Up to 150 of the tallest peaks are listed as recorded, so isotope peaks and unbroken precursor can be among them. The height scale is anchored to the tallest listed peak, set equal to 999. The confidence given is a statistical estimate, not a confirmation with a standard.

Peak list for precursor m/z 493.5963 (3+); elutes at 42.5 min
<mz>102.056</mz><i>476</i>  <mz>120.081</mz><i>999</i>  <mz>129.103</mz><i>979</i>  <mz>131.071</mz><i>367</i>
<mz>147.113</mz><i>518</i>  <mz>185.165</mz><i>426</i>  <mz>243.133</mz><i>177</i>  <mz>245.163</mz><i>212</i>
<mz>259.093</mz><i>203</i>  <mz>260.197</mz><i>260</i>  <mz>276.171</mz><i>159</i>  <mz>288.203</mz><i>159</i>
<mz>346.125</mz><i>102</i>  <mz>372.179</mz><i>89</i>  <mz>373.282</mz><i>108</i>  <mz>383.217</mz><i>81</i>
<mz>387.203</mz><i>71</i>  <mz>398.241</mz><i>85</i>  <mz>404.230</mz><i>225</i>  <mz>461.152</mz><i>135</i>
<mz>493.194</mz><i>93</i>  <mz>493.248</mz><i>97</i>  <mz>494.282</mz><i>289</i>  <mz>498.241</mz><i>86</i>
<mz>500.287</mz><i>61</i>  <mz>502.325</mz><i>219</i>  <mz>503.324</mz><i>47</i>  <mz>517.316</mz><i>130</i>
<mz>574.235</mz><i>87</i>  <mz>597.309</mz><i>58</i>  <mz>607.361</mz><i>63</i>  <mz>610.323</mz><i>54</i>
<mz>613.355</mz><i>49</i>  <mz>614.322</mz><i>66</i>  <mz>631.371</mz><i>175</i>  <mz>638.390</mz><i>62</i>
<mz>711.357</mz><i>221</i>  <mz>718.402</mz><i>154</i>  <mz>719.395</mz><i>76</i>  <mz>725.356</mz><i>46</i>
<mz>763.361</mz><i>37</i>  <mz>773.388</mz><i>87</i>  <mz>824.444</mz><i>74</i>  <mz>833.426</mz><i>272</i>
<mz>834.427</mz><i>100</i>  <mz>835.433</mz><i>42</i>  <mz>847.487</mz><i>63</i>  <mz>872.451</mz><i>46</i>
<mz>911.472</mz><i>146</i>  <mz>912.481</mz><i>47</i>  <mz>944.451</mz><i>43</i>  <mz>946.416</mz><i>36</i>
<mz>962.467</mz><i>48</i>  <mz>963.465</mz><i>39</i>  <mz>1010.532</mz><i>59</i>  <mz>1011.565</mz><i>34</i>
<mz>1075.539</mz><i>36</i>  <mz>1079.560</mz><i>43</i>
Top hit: FKQIEDSEEIIK [firm, 99%]
Chemical formula: C66H107N15O23; Matched intensity: 64%; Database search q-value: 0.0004; Residues whose order the peaks leave open: F1-K2
Interpreted peaks: 120.081 (imm. F), 129.103 (y1-H2O), 147.113 (y1), 102.056 (imm. E), 833.426 (y7), 260.197 (y2), 404.230 (b3), 502.325 (y4), 259.093 (internal EE), 243.133 (internal IE), 631.371 (y5), 276.171 (b2), 718.402 (y6), 461.152 (internal EDSE), 517.316 (b4), 373.282 (y3), 346.125 (internal SEE), 834.427 (y7 iso1), 372.179 (internal EEI), 387.203 (b3-NH3), 500.287 (b4-NH3), 613.355 (y5-H2O), 962.467 (y8), 503.324 (y4 iso1), 944.451 (y8-H2O), 835.433 (y7 iso2), 963.465 (y8 iso1)
Likely also present: VIEEVSINVDHAR, 3+, precursor 494.26. Ions: 383.217 (y3), 498.241 (y4), 597.309 (y5), 711.357 (y6), 824.444 (y7), 911.472 (y8)

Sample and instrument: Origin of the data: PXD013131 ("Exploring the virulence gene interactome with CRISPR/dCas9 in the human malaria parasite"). Taxon: Plasmodium falciparum 3D7. The study identifies proteins associated with var virulence gene regulatory elements in Plasmodium falciparum by targeting a tagged, catalytically inactive Cas9 to var promoters or introns, cross-linking, and immunoprecipitating chromatin for label-free proteomics. A non-targeted dCas9 strain served as background control, with replicate immunoprecipitations per strain. Experimental condition: strain: 3D7. The digest was prepared with trypsin. The fragmentation method was HCD, and the measurements were made on Q Exactive HF-X.